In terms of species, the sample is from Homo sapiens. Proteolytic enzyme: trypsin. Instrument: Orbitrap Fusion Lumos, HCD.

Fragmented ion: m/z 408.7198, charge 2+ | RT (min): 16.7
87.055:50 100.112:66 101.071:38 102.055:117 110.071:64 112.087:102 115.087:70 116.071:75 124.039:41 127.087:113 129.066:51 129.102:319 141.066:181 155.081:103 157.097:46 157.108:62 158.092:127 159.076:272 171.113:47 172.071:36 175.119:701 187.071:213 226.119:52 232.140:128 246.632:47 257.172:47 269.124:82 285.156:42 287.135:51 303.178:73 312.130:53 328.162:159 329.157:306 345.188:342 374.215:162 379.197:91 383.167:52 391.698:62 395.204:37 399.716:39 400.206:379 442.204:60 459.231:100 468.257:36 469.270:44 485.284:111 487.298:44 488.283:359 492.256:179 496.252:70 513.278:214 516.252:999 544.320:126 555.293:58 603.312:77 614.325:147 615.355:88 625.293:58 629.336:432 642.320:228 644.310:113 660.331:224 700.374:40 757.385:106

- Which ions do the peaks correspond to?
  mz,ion
175.12,y1+
488.28,y4+
603.31,y5+
660.33,y6+
329.16,b3+
513.28,b5+
642.32,b6+
157.11,y1-H2O+
158.09,y1-NH3+
287.14,y2-NH3+
312.13,b3-NH3+
383.17,b4-NH3+
496.25,b5-NH3+
625.29,b6-NH3+
485.28,a5+
614.33,a6+
399.72,precursor-H2O++
400.21,precursor-NH3++
102.06,imm E
112.09,imm R-NH3

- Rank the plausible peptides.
    RGDALER - 0.99

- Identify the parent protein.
  Microfibril-associated glycoprotein 4 (MFAP4, P55083), residues 26 to 32.

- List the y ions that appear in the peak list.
  y1, y4, y5 and y6.

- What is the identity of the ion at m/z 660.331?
  The peak at m/z 660.331 is assigned to y6+, which represents the last 6 residues (GDALER), charge 1+.

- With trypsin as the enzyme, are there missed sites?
  missed=1; after R1.